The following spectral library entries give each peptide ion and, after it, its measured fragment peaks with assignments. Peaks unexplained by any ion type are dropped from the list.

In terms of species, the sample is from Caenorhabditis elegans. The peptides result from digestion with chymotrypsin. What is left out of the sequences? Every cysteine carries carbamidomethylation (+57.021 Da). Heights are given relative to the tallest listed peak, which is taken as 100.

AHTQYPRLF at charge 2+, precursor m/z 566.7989
110.071 26 H immonium
120.081 21 F immonium
166.087 13 y1
181.109 25 a2
209.104 100 b2
239.114 6 HT internal
310.151 8 b3
515.299 13 y4-17
532.325 24 y4
695.387 22 y5
806.424 7 y6-17
823.447 31 y6
906.487 19 y7-18
924.496 87 y7
1043.545 21 y8-18
1061.555 7 y8
Chance of being right: 99%